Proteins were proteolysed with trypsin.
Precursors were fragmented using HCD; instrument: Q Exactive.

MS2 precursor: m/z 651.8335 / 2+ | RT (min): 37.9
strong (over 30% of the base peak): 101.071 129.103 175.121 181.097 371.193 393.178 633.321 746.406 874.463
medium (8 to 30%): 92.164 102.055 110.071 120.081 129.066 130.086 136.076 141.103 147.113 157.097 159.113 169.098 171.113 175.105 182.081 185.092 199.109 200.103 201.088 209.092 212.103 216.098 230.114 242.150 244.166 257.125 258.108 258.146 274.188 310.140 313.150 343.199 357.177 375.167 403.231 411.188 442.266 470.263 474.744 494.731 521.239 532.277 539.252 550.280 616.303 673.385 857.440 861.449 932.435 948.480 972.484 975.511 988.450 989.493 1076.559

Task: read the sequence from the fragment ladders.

The precursor ion at m/z 651.8335 carries charge 2+, so its neutral mass is 1301.652 Da.

Beginning at water plus a proton (19.018), read the y ions from the C-terminus:
y1 175.121: +156.103 = R
y2 274.188: +99.067 = V
y3 403.231: +129.043 = E
y4 532.277: +129.046 = E
y5 633.321: +101.044 = T
y6 746.406: +113.085 = L/I
y7 874.463: +128.057 = Q
y8 975.511: +101.048 = T
y9 1076.559: +101.048 = T
Subtract the last y ion from the whole peptide (MH+): 226.10 = a gap that fits E + P (order open)

From these steps alone: [226.10]TTQLTEEVR. I and L are not distinguished.

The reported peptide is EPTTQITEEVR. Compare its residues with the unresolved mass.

EP weighs 226.095, for the gap of 226.10.
Calculated mass 1301.646 Da; observed 1301.652 Da.

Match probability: 99%
Explained peaks: 175.121 is y1 +R, 274.188 is y2 +V, 403.231 is y3 +E, 532.277 is y4 +E, 633.321 is y5 +T, 746.406 is y6 +I, 874.463 is y7 +Q, 975.511 is y8 +T, 1076.559 is y9 +T, 857.440 is y7-NH3, 209.092 is b2-H2O, 310.140 is b3-H2O, 411.188 is b4-H2O, 539.252 is b5-H2O, 102.055 is a1, 199.109 is a2, 343.199 is TQI internal, 101.071 is imm. Q